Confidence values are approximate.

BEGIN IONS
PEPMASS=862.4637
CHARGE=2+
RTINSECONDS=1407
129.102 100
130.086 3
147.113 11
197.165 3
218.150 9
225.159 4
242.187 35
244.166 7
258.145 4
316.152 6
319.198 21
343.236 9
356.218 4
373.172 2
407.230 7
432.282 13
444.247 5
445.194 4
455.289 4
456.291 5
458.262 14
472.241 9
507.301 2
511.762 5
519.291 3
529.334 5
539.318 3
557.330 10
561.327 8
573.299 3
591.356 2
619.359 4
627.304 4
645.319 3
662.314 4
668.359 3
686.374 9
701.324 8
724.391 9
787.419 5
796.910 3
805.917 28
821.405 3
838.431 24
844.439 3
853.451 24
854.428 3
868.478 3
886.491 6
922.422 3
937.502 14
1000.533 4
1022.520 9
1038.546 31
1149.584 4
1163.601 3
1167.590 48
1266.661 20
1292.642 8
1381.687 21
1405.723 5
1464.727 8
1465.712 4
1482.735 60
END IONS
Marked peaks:
ion	m/z
y1-18	129.102
y1-17	130.086
y1	147.113
y2	218.150
b2-17	225.159
b2	242.187
int. TDV	316.152
y3	319.198
b3	343.236
y4	432.282
int. KTDV	444.247
int. TDVE	445.194
b4	458.262
a5	529.334
b5-18	539.318
b5	557.330
y5	561.327
b10-18^2	573.299
b6-18	668.359
b6	686.374
y6	724.391
b7	787.419
y14-18^2	796.910
y14^2	805.917
y7-17	821.405
y7	838.431
precursor-18^2	853.451
b8-18	868.478
b8	886.491
y8	937.502
b9	1000.533
y9	1038.546
y10-18	1149.584
b10	1163.601
y10	1167.590
y11	1266.661
b11	1292.642
y12	1381.687
b12	1405.723
y13-18	1464.727
y13-17	1465.712
y13	1482.735
Peptide matches: {"LKTDVETVNYEITAK": 0.99}
Elemental formula: C76H126N18O27
Calculated mass: 1722.9040 Da
Backbone bonds with an ion: 14 of 14
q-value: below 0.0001
From protein: C4-type zinc ribbon domain-containing protein (Celly_0593, F0RAN5)
Protein positions: 57-71
Order not shown by the fragments: none

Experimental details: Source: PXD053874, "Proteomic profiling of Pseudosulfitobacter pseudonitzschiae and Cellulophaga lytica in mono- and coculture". The study's record names Cellulophaga lytica and Pseudosulfitobacter pseudonitzschiae. The sample: material: cells from agar colonies; medium: RMAR agar (1.2% agar). The peptides come from proteins digested with trypsin. The instrument was Orbitrap Exploris 480, and the fragmentation method was HCD.